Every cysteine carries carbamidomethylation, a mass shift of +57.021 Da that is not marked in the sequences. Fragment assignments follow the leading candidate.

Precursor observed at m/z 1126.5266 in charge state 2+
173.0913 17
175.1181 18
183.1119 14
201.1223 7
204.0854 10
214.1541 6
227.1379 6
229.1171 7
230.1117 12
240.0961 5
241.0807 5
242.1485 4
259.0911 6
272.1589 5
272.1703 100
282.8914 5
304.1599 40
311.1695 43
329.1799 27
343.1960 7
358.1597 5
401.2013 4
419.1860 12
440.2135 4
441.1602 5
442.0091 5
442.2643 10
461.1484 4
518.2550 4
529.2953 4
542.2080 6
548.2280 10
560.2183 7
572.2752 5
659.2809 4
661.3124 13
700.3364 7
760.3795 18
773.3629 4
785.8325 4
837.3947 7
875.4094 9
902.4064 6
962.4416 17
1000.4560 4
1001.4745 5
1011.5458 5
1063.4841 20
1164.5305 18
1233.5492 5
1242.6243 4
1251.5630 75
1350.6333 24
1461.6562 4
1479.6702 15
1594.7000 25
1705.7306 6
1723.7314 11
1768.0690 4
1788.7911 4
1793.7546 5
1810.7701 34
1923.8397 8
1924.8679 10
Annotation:
1251.5630 y11
311.1695 b3-H2O
304.1599 y2
1810.7701 y16
329.1799 b3
1594.7000 y14
1350.6333 y12
1063.4841 y9
175.1181 y1
760.3795 y6
1164.5305 y10
962.4416 y8
1479.6702 y13
183.1119 b2-H2O
661.3124 y5
230.1117 internal-TQ
419.1860 y3
1723.7314 y15
442.2643 b4
548.2280 y4
875.4094 y7
1923.8397 y17
229.1171 internal-EV
201.1223 b2
343.1960 internal-TQI
1705.7306 y15-H2O
214.1541 internal-QI-CO
902.4064 b8
1793.7546 y16-NH3
358.1597 internal-LED
1233.5492 y11-H2O
1001.4745 b9
461.1484 internal-SEDE
529.2953 b5
773.3629 b7
1461.6562 y13-H2O
242.1485 internal-QI
Peptide: VTQISEDEVSTTSDVLEDER
P(correct): 99%
Runners-up: none
Modified residues: none | Molecular formula: C91H150N24O42 | Calculated monoisotopic mass: 2251.0339 Da | Error: +2.1 ppm | Explained intensity: 69% | Bonds covered: 18 of 19 | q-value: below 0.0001 | Protein match: Niban apoptosis regulator 1a (niban1a, A0A671URX7) | Location: 857-876 | Protein's organism: Sparus aurata | Order not fixed by the main ion series: V1-T2
Further peaks fit a co-eluting peptide: TAVEEEAEEEDDSGVEATEEDLYHQQGDPR [z=3] - b2 173.0913, b3 272.1589, y2 272.1703, b4 401.2013, y5 572.2752, b6 659.2809, y6 700.3364, y7 837.3947, y8 1000.4560

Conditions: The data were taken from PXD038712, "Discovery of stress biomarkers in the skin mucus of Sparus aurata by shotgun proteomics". Sample species: Sparus aurata. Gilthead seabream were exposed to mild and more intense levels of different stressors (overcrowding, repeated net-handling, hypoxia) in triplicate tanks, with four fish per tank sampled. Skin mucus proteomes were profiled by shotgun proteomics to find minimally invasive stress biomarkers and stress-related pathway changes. Proteolysis: trypsin. The data come from Q Exactive.